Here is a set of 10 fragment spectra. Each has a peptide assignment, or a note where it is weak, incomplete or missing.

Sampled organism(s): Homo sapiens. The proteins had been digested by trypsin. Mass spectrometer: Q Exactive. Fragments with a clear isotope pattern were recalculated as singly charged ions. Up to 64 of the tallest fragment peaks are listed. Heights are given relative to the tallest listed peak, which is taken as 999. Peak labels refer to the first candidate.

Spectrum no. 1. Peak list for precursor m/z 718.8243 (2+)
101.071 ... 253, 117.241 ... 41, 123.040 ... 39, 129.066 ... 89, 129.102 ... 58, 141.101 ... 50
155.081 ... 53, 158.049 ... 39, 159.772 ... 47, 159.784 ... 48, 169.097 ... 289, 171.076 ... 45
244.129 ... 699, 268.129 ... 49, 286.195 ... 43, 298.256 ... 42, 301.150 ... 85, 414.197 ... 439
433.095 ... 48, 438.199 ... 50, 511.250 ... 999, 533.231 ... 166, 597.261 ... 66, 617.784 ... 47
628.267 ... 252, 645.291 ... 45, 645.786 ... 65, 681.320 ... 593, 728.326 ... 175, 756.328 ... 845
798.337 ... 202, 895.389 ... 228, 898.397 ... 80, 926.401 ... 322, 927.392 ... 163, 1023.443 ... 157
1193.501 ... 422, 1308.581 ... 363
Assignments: [(756.328, "y6"), (1308.581, "y11"), (681.320, "b6"), (129.102, "y1-H2O"), (645.786, "y11-H2O++"), (101.071, "a1")]
Proposed peptide: QRHGSDSEYTEK (0.60)

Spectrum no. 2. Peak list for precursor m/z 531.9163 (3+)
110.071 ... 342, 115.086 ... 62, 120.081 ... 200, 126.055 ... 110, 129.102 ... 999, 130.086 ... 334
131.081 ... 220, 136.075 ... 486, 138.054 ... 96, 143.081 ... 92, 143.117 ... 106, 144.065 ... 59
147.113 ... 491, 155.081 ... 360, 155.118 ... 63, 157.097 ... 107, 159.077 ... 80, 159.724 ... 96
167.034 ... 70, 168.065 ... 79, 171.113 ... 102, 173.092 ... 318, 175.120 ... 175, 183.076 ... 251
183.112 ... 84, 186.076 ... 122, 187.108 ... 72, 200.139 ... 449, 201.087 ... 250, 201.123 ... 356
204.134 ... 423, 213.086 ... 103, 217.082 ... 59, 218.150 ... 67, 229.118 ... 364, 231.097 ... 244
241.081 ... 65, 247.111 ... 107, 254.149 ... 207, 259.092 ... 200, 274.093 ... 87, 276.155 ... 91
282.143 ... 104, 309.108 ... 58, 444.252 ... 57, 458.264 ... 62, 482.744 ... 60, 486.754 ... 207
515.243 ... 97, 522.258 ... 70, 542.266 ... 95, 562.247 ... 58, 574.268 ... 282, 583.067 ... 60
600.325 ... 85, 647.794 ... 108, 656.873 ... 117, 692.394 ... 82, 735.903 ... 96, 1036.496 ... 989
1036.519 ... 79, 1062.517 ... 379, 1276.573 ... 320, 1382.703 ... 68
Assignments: [(147.113, "y1"), (276.155, "y2"), (522.258, "y4"), (1036.496, "y9"), (647.794, "y11++"), (201.087, "b2"), (129.102, "y1-H2O"), (130.086, "y1-NH3"), (574.268, "y10-H2O++"), (1276.573, "y11-H2O"), (183.076, "b2-H2O"), (282.143, "b3-H2O"), (173.092, "a2"), (515.243, "int PSSKD")]
Proposed peptide: EAVEEPSSKDVM[+15.9949]EK (0.90)
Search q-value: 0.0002
Species: Homo sapiens

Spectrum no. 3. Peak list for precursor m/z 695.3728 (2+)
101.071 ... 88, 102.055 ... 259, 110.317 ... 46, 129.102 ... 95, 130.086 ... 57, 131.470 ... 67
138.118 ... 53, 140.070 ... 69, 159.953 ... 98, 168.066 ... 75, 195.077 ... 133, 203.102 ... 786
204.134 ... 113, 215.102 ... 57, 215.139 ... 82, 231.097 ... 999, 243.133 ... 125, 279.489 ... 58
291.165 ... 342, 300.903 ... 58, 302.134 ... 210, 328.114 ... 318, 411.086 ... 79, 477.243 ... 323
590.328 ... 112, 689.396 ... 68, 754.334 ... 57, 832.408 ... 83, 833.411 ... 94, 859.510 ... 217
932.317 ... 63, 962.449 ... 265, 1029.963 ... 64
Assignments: [(204.134, "y2"), (291.165, "y3"), (477.243, "y4"), (590.328, "y5"), (689.396, "y6"), (859.510, "y8"), (231.097, "b2"), (302.134, "b3"), (129.102, "y1-H2O"), (130.086, "y1-NH3"), (203.102, "a2"), (101.071, "Imm-Q"), (102.055, "Imm-E")]
Proposed peptide: TEATQGLVLWSGK (0.99)
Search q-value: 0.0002
Species: Homo sapiens

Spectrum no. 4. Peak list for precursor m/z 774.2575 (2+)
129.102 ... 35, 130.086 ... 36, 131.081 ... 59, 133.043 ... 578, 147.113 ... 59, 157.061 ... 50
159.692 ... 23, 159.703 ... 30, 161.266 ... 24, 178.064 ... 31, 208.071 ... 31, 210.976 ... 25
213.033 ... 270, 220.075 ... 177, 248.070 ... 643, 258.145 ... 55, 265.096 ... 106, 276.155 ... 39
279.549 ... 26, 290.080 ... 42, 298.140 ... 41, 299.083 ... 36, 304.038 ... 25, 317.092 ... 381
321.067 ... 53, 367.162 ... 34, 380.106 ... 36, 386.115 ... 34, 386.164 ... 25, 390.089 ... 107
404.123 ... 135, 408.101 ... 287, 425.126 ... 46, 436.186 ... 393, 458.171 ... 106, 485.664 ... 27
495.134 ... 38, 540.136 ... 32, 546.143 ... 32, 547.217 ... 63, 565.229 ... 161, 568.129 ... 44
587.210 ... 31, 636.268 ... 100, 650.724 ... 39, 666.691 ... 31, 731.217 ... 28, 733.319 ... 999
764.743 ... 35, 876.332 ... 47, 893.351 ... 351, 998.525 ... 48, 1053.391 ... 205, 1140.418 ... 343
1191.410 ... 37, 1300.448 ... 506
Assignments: [(147.113, "y1"), (276.155, "y2"), (436.186, "y3"), (565.229, "y4"), (636.268, "y5"), (733.319, "y6"), (367.162, "y6++"), (893.351, "y7"), (1053.391, "y8"), (1140.418, "y9"), (1300.448, "y10"), (650.724, "y10++"), (248.070, "b2"), (408.101, "b3"), (495.134, "b4"), (129.102, "y1-H2O"), (130.086, "y1-NH3"), (258.145, "y2-H2O"), (547.217, "y4-H2O"), (876.332, "y7-NH3"), (390.089, "b3-H2O"), (220.075, "a2"), (380.106, "a3"), (290.080, "int EC[+57.0215]"), (298.140, "int PAE"), (321.067, "int C[+57.0215]C[+57.0215]"), (458.171, "int C[+57.0215]PAE"), (568.129, "int C[+57.0215]C[+57.0215]SC[+57.0215]"), (587.210, "int PAEC[+57.0215]E"), (133.043, "Imm-C(cam)")]
Proposed peptide: SC[+57.0215]C[+57.0215]SC[+57.0215]C[+57.0215]PAEC[+57.0215]EK (0.99)
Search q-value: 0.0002
Species: Homo sapiens

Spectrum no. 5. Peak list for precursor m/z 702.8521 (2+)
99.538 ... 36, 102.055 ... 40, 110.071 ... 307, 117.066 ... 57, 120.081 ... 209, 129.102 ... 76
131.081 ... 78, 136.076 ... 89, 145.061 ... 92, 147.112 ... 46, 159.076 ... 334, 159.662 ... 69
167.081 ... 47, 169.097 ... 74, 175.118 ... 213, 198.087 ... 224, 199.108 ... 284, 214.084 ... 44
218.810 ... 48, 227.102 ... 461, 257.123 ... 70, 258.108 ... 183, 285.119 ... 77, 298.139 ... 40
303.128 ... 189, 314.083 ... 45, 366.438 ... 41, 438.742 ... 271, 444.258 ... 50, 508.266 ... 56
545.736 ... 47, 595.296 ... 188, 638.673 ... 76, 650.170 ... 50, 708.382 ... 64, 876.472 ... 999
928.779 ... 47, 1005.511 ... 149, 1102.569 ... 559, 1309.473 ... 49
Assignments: [(175.118, "y1"), (508.266, "y3"), (595.296, "y4"), (708.382, "y5"), (876.472, "y7"), (438.742, "y7++"), (1005.511, "y8"), (1102.569, "y9"), (159.076, "b2"), (303.128, "b4"), (198.087, "b3-H2O"), (285.119, "b4-H2O"), (131.081, "a2"), (117.066, "int SG-CO"), (145.061, "int SG"), (169.097, "int PA"), (199.108, "int PE-CO"), (227.102, "int PE"), (298.139, "int EPA"), (102.055, "Imm-E"), (120.081, "Imm-F")]
Proposed peptide: ASGSPEPAISWFR (0.99)
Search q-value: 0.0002
Species: Homo sapiens

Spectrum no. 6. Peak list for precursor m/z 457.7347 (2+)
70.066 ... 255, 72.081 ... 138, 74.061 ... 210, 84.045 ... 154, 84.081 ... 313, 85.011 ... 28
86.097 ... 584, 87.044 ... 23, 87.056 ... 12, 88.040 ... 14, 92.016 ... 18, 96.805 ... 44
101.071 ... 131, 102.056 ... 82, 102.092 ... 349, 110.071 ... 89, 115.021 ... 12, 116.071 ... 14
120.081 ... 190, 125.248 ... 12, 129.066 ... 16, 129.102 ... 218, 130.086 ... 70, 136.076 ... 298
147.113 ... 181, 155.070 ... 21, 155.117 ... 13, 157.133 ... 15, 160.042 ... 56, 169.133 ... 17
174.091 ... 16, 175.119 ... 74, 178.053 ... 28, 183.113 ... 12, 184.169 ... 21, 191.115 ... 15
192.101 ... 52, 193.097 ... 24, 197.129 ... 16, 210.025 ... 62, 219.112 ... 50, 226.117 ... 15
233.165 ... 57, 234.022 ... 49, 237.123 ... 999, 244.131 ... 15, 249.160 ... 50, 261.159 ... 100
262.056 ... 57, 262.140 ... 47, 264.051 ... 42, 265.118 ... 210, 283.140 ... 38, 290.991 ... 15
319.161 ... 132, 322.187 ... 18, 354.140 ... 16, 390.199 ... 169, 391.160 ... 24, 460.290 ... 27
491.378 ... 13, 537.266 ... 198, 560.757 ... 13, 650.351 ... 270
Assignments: [(147.113, "y1"), (262.140, "y2"), (319.161, "y3"), (390.199, "y4"), (537.266, "y5"), (650.351, "y6"), (265.118, "b2"), (129.102, "y1-H2O"), (130.086, "y1-NH3"), (244.131, "y2-H2O"), (74.061, "a1"), (237.123, "a2"), (101.071, "int AG-CO"), (129.066, "int AG"), (219.112, "int FA"), (233.165, "int IF-CO"), (261.159, "int IF"), (391.160, "int FAGD"), (84.081, "Imm-K-NH3"), (86.097, "Imm-L/I"), (88.040, "Imm-D"), (120.081, "Imm-F"), (136.076, "Imm-Y")]
Proposed peptide: TYIFAGDK (0.99)
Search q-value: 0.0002
Species: Homo sapiens

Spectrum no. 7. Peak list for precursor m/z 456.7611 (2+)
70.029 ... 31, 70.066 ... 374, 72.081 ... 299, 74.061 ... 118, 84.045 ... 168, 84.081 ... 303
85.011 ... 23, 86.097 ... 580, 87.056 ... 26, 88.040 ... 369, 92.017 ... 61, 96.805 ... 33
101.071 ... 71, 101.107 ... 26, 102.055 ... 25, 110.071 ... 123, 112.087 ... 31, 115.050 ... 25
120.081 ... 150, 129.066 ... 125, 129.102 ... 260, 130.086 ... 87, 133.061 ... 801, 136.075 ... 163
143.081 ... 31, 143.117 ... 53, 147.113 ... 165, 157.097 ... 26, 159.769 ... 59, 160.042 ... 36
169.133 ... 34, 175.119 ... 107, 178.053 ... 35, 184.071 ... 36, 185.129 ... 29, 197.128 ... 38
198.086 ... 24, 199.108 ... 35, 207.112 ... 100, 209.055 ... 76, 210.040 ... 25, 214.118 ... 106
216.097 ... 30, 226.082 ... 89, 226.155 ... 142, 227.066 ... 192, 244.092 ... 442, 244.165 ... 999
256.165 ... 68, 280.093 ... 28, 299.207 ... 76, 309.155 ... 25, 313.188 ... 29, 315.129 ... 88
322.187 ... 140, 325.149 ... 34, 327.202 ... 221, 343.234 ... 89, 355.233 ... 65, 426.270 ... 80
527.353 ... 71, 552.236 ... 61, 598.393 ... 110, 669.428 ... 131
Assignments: [(147.113, "y1"), (244.165, "y2"), (343.234, "y3"), (527.353, "y5"), (598.393, "y6"), (669.428, "y7"), (244.092, "b2"), (315.129, "b3"), (129.102, "y1-H2O"), (130.086, "y1-NH3"), (226.155, "y2-H2O"), (226.082, "b2-H2O"), (227.066, "b2-NH3"), (88.040, "a1"), (216.097, "a2"), (143.081, "int AA"), (169.133, "int VP-CO"), (185.129, "int AL"), (197.128, "int VP"), (214.118, "int AAA"), (256.165, "int AAL"), (327.202, "int AAAL"), (355.233, "int AALV"), (70.066, "Imm-P"), (72.081, "Imm-V"), (84.045, "Imm-Q-NH3"), (84.081, "Imm-K-NH3"), (86.097, "Imm-L/I"), (101.071, "Imm-Q"), (101.107, "Imm-K")]
Proposed peptide: DQAAALVPK (0.99)
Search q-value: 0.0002
Species: Homo sapiens

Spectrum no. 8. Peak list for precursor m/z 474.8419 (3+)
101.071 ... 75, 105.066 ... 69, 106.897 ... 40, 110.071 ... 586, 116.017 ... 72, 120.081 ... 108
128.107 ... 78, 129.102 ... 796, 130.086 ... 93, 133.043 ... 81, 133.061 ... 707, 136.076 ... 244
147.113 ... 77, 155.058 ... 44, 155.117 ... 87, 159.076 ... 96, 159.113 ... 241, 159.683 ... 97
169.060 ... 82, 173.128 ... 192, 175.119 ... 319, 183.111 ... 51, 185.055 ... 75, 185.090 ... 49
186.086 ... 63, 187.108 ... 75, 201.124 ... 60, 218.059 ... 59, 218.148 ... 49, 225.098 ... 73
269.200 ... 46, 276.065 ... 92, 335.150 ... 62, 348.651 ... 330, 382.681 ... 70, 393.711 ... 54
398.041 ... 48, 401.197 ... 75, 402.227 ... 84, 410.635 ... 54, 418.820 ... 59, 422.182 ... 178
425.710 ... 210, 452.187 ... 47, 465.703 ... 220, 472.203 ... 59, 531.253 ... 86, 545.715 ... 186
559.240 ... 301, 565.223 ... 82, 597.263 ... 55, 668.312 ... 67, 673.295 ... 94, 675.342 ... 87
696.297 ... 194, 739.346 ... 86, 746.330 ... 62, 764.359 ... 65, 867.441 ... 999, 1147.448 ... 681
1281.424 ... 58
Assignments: [(175.119, "y1"), (335.150, "y2"), (472.203, "y3"), (559.240, "y4"), (696.297, "y5"), (348.651, "y5++"), (422.182, "y6++"), (465.703, "y7++"), (545.715, "y8++"), (1147.448, "y9"), (276.065, "b2"), (565.223, "y9-H2O++"), (110.071, "Imm-H"), (120.081, "Imm-F"), (133.043, "Imm-C(cam)")]
Proposed peptide: DC[+57.0215]GC[+57.0215]SFHSHC[+57.0215]R (0.99)
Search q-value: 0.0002
Species: Homo sapiens

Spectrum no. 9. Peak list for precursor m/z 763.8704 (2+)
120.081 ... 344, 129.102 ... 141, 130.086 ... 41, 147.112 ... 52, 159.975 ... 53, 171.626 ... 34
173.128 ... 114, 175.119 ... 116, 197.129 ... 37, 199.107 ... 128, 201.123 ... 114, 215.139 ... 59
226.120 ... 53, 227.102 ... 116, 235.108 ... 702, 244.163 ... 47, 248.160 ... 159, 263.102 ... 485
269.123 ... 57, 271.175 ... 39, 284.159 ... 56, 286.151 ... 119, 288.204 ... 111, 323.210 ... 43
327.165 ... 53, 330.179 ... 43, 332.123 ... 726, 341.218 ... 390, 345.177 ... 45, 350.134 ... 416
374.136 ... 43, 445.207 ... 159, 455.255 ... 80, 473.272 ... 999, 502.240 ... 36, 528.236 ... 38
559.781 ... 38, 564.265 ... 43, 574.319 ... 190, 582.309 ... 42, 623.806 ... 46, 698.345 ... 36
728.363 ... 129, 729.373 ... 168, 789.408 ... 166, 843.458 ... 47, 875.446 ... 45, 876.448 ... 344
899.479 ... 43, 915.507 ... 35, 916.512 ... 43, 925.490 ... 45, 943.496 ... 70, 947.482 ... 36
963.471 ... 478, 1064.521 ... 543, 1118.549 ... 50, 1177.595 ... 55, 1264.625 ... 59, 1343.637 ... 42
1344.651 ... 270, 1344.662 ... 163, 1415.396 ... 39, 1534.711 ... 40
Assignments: [(147.112, "y1"), (248.160, "y2"), (473.272, "y5"), (574.319, "y6"), (789.408, "y8"), (876.448, "y9"), (963.471, "y10"), (1064.521, "y11"), (1177.595, "y12"), (1264.625, "y13"), (263.102, "b2"), (350.134, "b3"), (564.265, "b5"), (129.102, "y1-H2O"), (130.086, "y1-NH3"), (332.123, "b3-H2O"), (445.207, "b4-H2O"), (235.108, "a2"), (173.128, "int SL-CO"), (197.129, "int LT-H2O"), (199.107, "int TP"), (201.123, "int SL"), (215.139, "int LT"), (226.120, "int PGA"), (327.165, "int QTP"), (120.081, "Imm-F")]
Proposed peptide: DFSLTSSSQTPGATK (0.99)
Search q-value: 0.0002
Species: Homo sapiens

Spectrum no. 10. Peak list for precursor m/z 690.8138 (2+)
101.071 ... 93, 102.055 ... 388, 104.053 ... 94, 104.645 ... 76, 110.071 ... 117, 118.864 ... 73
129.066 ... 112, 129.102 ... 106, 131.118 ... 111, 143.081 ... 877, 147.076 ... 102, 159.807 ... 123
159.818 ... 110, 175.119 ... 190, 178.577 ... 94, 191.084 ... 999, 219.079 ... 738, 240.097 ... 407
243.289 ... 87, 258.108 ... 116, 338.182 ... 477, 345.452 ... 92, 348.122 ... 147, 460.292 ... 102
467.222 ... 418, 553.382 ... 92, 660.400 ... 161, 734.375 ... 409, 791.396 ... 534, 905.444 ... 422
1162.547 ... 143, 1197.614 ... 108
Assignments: [(175.119, "y1"), (338.182, "y2"), (467.222, "y3"), (734.375, "y6"), (791.396, "y7"), (905.444, "y8"), (1162.547, "y10"), (219.079, "b2"), (348.122, "b3"), (191.084, "a2"), (240.097, "int EQ-H2O"), (258.108, "int EQ"), (101.071, "Imm-Q"), (102.055, "Imm-E"), (104.053, "Imm-M")]
Proposed peptide: SMEQNGPGLEYR (0.99)
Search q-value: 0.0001
Species: Homo sapiens